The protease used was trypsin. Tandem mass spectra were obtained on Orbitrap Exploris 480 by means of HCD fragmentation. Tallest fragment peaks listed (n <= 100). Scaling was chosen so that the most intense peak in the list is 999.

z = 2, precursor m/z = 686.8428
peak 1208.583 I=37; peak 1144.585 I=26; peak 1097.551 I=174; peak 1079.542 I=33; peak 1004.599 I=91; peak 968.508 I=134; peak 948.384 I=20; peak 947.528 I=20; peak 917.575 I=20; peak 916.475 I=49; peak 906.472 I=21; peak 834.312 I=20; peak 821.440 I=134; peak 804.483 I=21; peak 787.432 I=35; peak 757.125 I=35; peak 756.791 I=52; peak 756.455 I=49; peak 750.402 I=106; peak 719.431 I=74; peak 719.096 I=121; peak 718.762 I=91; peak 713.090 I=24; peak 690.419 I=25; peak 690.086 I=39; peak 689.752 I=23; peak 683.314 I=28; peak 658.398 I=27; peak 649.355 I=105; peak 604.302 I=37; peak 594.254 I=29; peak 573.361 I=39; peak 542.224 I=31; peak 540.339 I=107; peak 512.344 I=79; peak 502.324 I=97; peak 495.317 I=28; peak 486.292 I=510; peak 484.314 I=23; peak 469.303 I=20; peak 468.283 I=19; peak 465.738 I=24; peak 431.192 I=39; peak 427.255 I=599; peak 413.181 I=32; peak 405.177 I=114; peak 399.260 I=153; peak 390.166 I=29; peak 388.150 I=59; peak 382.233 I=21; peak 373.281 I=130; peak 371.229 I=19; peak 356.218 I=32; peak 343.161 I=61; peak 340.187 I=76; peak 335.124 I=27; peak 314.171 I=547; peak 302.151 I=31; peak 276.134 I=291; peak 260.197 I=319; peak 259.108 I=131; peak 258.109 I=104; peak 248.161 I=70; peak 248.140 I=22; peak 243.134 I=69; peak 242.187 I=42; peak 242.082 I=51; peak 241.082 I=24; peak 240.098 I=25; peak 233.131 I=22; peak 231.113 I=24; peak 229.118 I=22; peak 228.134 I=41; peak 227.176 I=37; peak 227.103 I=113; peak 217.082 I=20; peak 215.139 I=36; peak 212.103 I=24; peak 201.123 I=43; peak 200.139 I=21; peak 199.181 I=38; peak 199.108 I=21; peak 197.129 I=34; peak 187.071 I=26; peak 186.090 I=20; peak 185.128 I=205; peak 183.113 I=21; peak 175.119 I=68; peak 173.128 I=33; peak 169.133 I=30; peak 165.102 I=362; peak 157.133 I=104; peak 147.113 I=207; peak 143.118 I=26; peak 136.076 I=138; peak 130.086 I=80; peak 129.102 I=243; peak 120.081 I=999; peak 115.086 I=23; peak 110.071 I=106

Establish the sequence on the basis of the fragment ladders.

Since the precursor at m/z 686.8428 has charge 2+, its neutral mass is 1371.671 Da.

y ions, from the C-terminus, starting at water plus a proton (19.018):
y1 147.113: +128.095 = K
y2 260.197: +113.084 = L/I
y4 486.292: +226.095 = perhaps E + P (order unknown)
y5 649.355: +163.063 = Y
y6 750.402: +101.047 = T
y7 821.440: +71.038 = A
y8 968.508: +147.068 = F
y9 1097.551: +129.043 = E
From the final y ion to the whole peptide (MH+): 275.13 = perhaps F + Q, or K + M(+15.99) (order unknown)

From a start of one proton (1.007), the b ions read from the N-terminal end:
b2 276.134: +275.127 = perhaps F + Q, or K + M(+15.99) (order unknown)
b3 405.177: +129.043 = E

The steps fix [275.127 Da]EFATY[226.095 Da]LK, where a mass stands for residues that they leave open. Any L could be I.

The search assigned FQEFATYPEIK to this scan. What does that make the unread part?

Gap 275.127 -> FQ (275.127)
Gap 226.095 -> PE (226.095)
The whole peptide comes to 1371.671 Da, against 1371.671 measured.

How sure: 0.99
Fragment annotation:
  120.081 imm F
  486.292 y4
  260.197 y2
  276.134 b2
  129.102 y1-H2O
  147.113 y1
  1097.551 y9
  136.076 imm Y
  821.440 y7
  968.508 y8
  259.108 b2-NH3
  405.177 b3
  227.103 PE internal
  750.402 y6
  649.355 y5
  258.109 QE internal
  130.086 y1-NH3
  340.187 PEI internal
  243.134 EI internal
  388.150 b3-NH3
  242.187 y2-H2O
  604.302 y10-H2O²⁺
  215.139 EI-CO internal
  1079.542 y9-H2O
  390.166 YPE internal
  240.098 QE-H2O internal
  248.140 a2
  199.108 PE-CO internal
  468.283 y4-H2O
  371.229 y3-H2O
Further peaks fit a co-eluting peptide: LNDLEEALQQAK, charge 2, m/z 686.36; its peaks: b2 228.134, b3 343.161, y7 787.432, y8 916.475, y10 1144.585